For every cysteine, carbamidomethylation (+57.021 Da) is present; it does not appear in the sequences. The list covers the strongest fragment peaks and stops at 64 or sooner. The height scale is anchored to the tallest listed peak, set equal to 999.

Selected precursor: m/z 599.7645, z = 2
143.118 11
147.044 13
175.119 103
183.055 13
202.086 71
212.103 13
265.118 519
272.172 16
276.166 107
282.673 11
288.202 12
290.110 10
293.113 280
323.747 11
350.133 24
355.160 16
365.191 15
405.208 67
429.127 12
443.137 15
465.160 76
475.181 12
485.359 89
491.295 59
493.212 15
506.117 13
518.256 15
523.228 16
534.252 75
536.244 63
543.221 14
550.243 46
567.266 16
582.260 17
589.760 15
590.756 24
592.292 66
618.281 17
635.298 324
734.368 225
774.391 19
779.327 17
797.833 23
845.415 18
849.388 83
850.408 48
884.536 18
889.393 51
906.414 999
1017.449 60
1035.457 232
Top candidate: YEGN[Deamidated]VTEETR (prob. 0.99)
Modifications: deamidation on N4
Molecular formula: C49H75N13O22
Precursor error: -0.4 ppm
Assignments: 175.119 is y1 | 276.166 is y2 | 405.208 is y3 | 534.252 is y4 | 635.298 is y5 | 734.368 is y6 | 849.388 is y7 | 906.414 is y8 | 1035.457 is y9 | 293.113 is b2 | 350.133 is b3 | 465.160 is b4 | 889.393 is y8-17 | 1017.449 is y9-18 | 265.118 is a2 | 590.756 is p-18(2+)

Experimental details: Species: Homo sapiens. Sample details: run type: fraction series; strain: Jurkat; material: cell lysate; extract: ubiquitinated peptides (COFRADIC enrichment); method: Q Exactive. Peptides were produced with trypsin as the protease. Fragmentation technique: HCD.